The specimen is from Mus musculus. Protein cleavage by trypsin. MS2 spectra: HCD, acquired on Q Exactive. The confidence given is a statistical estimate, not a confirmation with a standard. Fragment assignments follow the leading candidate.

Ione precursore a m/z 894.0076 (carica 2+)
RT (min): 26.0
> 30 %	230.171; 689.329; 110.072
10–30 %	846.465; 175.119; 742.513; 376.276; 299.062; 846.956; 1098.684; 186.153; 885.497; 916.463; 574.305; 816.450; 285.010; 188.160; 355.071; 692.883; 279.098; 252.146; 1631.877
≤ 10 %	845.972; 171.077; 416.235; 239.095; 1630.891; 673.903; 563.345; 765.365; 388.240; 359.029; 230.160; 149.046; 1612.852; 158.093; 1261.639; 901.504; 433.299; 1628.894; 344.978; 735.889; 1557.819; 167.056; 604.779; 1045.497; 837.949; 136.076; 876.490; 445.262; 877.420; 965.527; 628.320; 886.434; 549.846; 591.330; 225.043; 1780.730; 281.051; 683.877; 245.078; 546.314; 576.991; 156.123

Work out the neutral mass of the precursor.
Mass (neutral) 1786.001 Da, computed as (m/z − 1.00728) × 2.

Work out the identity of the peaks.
{"175.119": "y1", "742.513": "y4", "1098.684": "y7", "549.846": "y7²⁺", "445.262": "b2", "574.305": "b3", "689.329": "b4", "916.463": "b6", "1045.497": "b7", "158.093": "y1-NH3", "546.314": "a3", "885.497": "parent-NH3²⁺", "230.171": "whole tag"}

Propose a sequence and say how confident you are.
(+229.16)-SQEDLNEPIK(+229.16)R (very high, 98%)

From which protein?
CLIP-associating protein 1 (Clasp1, Q80TV8), residues 1193 to 1203.